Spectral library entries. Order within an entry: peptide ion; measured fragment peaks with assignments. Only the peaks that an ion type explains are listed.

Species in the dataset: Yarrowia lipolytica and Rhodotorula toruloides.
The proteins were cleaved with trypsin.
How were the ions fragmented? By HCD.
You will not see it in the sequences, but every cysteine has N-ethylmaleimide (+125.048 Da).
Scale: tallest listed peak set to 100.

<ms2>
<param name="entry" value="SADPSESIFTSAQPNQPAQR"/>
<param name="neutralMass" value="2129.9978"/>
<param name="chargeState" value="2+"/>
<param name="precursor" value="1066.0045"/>
<mz>175.1180 185.0910 274.1025 296.1232 303.1772 314.1322 401.1657 471.2664 569.2184 587.2308 599.3251 656.2581 674.2601 769.3344 787.3481 793.3936 810.4213 920.4509 929.4556 934.4123 938.4805 1009.5118 1035.4596 1096.5531 1122.5071 1175.5171 1197.5991 1321.5857 1344.6659 1457.7510 1544.7808</mz>
<h>4 5 5 9 3 6 5 38 6 5 5 5 9 10 12 5 100 5 13 8 27 20 4 29 4 4 42 9 65 12 18</h>
<assignment>"y1" "int. PS" "b3" "int. PSE-H2O" "y2" "int. PSE" "int. PSES" "y4" "b6-H2O" "b6" "y5" "b7-H2O" "b7" "b8-H2O" "b8" "y7-NH3" "y7" "y17-H2O++" "y17++" "b9" "y8" "y9" "b10" "y10" "b11" "b12-H2O" "y11" "b13" "y12" "y13" "y14"</assignment>
</ms2>
Posterior probability: 99%